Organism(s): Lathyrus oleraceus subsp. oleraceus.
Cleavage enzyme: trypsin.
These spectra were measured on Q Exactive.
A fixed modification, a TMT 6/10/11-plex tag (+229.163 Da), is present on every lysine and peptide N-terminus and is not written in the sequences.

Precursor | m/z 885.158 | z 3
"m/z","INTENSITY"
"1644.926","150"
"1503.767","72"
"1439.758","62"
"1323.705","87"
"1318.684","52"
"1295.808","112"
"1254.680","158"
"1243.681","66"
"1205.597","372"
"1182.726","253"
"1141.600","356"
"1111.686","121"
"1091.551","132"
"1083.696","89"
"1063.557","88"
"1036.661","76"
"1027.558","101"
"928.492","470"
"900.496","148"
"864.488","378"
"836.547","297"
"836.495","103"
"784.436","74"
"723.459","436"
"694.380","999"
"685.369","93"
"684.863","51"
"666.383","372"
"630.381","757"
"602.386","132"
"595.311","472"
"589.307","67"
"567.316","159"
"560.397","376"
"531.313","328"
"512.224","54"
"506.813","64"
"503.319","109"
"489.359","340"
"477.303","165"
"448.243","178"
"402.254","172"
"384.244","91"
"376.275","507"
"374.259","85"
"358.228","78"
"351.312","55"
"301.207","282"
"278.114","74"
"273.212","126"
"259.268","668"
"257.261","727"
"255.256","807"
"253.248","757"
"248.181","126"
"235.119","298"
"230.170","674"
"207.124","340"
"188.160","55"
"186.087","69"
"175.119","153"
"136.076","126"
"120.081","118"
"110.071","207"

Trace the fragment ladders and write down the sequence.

The precursor at m/z 885.158 with charge 3+ has a neutral mass of 2652.452 Da.

The y series goes from the C-terminus, and its starting value is water plus a proton (19.018):
y1 376.275: +357.257 = K(+229.16)
y2 489.359: +113.084 = L/I
y3 560.397: +71.038 = A
y4 723.459: +163.062 = Y
y5 836.547: +113.088 = L/I
y7 1036.661: +200.114 = a gap that fits L/I + S, or T + V (order open)
How far from the last y ion to MH+? 1616.80 = a gap (residues unknown)

Take a proton (1.007) as the start and read the b series from the N-terminus:
b1 301.207: +300.200 = A with the terminal +229.16
b2 448.243: +147.036 = M(+15.99)
b3 595.311: +147.068 = F
b4 694.380: +99.069 = V
b6 928.492: +234.112 = a gap that fits A + Y, or F + S, or H + P (order open)
b7 1091.551: +163.059 = Y
b8 1205.597: +114.046 = N
b9 1318.684: +113.087 = L/I
b11 1503.767: +185.083 = a gap that fits A + N, or G + Q (order open)

The complement of y 1036.661 lies 114.04 from b 1503.767: N

These singly charged ions give only part of the sequence: AM[Oxidation]FV<234.112>YNL<185.083>N<200.114>LYALK. Leu and Ile weigh the same, so both are written L.

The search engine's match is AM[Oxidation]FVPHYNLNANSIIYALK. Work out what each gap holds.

234.112 Da is PH, whose residues add up to 234.112.
185.083 Da is NA, whose residues add up to 185.080.
200.114 Da is SI, whose residues add up to 200.116.
Peptide mass: 2652.450 Da (calculated).

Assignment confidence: high, 99%
Matched peaks: y1+ 376.275; y2+ 489.359; y3+ 560.397; y4+ 723.459; y5+ 836.547; y7+ 1036.661; b1+ 301.207; b2+ 448.243; b3+ 595.311; b4+ 694.380; b6+ 928.492; b7+ 1091.551; b8+ 1205.597; b9+ 1318.684; b11+ 1503.767; b2-CH4SO+ 384.244; b3-CH4SO+ 531.313; b4-CH4SO+ 630.381; b6-CH4SO+ 864.488; b7-CH4SO+ 1027.558; b8-CH4SO+ 1141.600; b9-CH4SO+ 1254.680; b11-CH4SO+ 1439.758; a1+ 273.212; a3+ 567.316; a4+ 666.383; a6+ 900.496; a7+ 1063.557; PHYN internal 512.224; Imm-H 110.071; Imm-F 120.081; Imm-Y 136.076; intact tag 230.170